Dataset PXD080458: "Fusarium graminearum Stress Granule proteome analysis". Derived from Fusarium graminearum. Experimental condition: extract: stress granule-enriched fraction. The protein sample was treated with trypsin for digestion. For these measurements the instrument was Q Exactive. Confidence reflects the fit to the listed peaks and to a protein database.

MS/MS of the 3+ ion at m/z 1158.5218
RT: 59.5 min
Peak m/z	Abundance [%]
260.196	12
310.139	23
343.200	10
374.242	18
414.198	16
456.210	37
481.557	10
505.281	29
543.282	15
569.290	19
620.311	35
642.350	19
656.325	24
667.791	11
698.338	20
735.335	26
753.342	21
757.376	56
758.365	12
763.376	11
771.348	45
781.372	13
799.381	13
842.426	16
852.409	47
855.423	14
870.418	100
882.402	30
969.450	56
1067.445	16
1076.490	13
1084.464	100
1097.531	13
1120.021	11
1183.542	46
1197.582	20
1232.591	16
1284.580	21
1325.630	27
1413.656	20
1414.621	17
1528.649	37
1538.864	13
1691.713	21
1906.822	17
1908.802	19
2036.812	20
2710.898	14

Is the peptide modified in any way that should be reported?
Yes. What should be reported: acetylation on the N-terminus.

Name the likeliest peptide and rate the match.
[Acetyl]-ADKGLEDVPETQIETNYDETVDSFDDMNLK 98%

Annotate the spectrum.
260.196 (y2+), 343.200 (int TQI), 374.242 (y3+), 414.198 (b4+), 456.210 (int PETQ), 505.281 (y4+), 569.290 (int PETQI), 620.311 (y5+), 656.325 (b6+), 698.338 (int PETQIE), 735.335 (y6+), 753.342 (b7-H2O+), 771.348 (b7+), 842.426 (a8+), 852.409 (b8-H2O+), 870.418 (b8+), 882.402 (y7+), 969.450 (y8+), 1067.445 (y9-NH3+), 1084.464 (y9+), 1183.542 (y10+), 1197.582 (b11+), 1284.580 (y11+), 1325.630 (b12+), 1528.649 (y13+), 1691.713 (y14+), 1906.822 (y16+)

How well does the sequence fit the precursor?
Referenced to the computed m/z of 1158.5190, the error is +2.4 ppm.

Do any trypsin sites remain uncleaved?
1, after K3.